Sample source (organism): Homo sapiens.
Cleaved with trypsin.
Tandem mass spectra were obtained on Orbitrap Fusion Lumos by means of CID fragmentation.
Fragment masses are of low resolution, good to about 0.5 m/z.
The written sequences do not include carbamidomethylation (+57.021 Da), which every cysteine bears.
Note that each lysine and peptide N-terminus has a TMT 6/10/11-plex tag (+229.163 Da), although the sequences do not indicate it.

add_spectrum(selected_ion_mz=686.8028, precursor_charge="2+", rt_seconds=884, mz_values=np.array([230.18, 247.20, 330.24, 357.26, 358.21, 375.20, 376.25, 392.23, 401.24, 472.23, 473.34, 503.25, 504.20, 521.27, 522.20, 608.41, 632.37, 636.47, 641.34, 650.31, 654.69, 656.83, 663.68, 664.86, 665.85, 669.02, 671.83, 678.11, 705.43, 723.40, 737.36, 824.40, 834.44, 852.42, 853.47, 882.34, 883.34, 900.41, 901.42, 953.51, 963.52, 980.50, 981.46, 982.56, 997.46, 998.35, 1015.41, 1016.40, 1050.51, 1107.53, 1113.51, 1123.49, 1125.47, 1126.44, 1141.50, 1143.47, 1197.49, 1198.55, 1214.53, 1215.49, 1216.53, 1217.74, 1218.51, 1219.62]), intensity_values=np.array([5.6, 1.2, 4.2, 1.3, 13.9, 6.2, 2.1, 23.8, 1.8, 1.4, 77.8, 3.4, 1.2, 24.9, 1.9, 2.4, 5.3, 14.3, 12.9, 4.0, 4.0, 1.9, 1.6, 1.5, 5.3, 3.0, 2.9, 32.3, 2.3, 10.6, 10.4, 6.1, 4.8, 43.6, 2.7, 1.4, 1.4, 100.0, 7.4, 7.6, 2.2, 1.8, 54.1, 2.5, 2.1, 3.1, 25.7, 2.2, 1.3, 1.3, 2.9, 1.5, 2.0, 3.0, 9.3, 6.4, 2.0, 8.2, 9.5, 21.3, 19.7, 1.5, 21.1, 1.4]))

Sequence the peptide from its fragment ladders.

The precursor at m/z 686.8028 with charge 2+ has a neutral mass of 1371.591 Da.

y-ion series, C-terminus onward, starting at 19.018 (water plus a proton):
y 392.23: +373.21 = residues not identified by this step
y 521.27: +129.04 = E
y 650.31: +129.04 = E
y 737.36: +87.05 = S
y 900.41: +163.05 = Y
y 1015.41: +115.00 = D
The last y ion falls 357.19 short of MH+, which corresponds to Q with the terminal +229.16

b ions: N-terminus first, starting mass one proton (1.007):
b1 358.21: +357.20 = Q with the terminal +229.16
b2 473.34: +115.13 = D
b3 636.47: +163.13 = Y
b4 723.40: +86.93 = S
b5 852.42: +129.02 = E
b6 981.46: +129.04 = E
b7 1141.50: +160.04 = C(+57.02)
b8 1198.55: +57.05 = G
Subtract the last b ion from the whole peptide (MH+, less water): 156.04 = R

The match is the peptide QDYSEECGR. Its calculated mass is 1371.593 Da.

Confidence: 0.99
Peak labels:
y3 392.23
y4 521.27
y5 650.31
y6 737.36
y7 900.41
y8 1015.41
b1 358.21
b2 473.34
b3 636.47
b4 723.40
b5 852.42
b6 981.46
b7 1141.50
b8 1198.55
y3-NH3 375.20
y4-H2O 503.25
y5-H2O 632.37
y8-H2O 997.46
y8-NH3 998.35
b4-H2O 705.43
b5-H2O 834.44
b6-H2O 963.52
b7-H2O 1123.49
a1 330.24
a3 608.41
a5 824.40
a6 953.51
a7 1113.51
prec-H2O^2 678.11
y3-NH3 isotope 376.25
y4 isotope 522.20
b5 isotope 853.47
y7 isotope 901.42
b6 isotope 982.56
y8 isotope 1016.40